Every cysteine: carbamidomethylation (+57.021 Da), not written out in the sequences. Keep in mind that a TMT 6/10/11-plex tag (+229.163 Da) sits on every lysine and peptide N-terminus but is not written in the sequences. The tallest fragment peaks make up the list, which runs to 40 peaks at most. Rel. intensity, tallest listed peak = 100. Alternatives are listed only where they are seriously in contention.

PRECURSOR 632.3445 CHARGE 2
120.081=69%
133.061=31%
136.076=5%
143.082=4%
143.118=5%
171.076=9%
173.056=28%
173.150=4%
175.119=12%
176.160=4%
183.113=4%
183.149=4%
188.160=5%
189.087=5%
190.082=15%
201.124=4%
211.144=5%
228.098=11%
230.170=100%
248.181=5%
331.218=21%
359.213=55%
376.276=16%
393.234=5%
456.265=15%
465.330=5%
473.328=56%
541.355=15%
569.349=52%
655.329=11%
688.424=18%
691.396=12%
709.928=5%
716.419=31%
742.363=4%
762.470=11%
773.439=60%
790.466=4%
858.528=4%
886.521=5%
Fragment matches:
mz,ion
133.061,y1 +N
190.082,y2 +G
359.213,b1 +E
456.265,b2 +P
569.349,b3 +L
716.419,b4 +F
773.439,b5 +G
886.521,b6 +I
173.056,y2-NH3
331.218,a1
541.355,a3
688.424,a4
858.528,a6
171.076,int ST-H2O
183.113,int IS-H2O
183.149,int PL-CO
189.087,int ST
201.124,int IS
211.144,int PL
120.081,immonium F
230.170,cleaved tag
Hits:
1. EPLFGISTGN: 0.99
Chemical formula: C54[13C]4H91N12[15N]O18; Theoretical neutral mass: 1262.6710 Da; Backbone bonds with an ion: 8 of 9; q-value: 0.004; Species: Mus musculus

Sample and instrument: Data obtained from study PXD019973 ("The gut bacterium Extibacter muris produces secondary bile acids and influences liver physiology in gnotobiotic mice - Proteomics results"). Biological source: Mus musculus. Proteins were cut into peptides with trypsin. Spectrometer: Q Exactive HF.